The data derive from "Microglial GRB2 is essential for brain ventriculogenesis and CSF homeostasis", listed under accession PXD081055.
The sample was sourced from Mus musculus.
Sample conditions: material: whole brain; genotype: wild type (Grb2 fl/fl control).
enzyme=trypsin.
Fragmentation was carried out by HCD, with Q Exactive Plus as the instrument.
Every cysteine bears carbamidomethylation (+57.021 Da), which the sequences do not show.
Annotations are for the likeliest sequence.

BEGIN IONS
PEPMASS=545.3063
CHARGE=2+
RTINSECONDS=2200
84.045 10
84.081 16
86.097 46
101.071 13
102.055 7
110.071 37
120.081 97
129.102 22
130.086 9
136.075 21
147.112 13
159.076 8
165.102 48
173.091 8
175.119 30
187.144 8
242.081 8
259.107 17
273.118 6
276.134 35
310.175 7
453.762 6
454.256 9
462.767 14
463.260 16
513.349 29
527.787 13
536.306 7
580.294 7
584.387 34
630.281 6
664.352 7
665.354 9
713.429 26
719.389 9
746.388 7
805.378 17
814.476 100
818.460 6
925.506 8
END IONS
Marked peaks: E-H2O immonium at 84.045; K-NH3 immonium at 84.081; L/I immonium at 86.097; Q immonium at 101.071; E immonium at 102.055; F immonium at 120.081; y(1) at 175.119; b(2)-NH3 at 259.107; b(2) at 276.134; y(8)-H2O++ at 462.767; y(8)-NH3++ at 463.260; y(4) at 513.349; y(5) at 584.387; y(6) at 713.429; y(7) at 814.476; y(8)-NH3 at 925.506
Best match: FQTEAPLKR
Posterior probability: 99%
Not ruled out: none
PTMs: none
Chemical formula: C49H80N14O14
Precursor mass error: +0.2 ppm
Share of listed intensity explained: 63%
Cleavages seen: 5 of 8
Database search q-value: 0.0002
Protein: Calcium-transporting ATPase (Atp2b4, E9Q828)
Protein positions: 1111-1119
Taxon: Mus musculus
Precursor neutral mass: 1088.598 Da
Order taken from the database: F1-Q2, P6-K8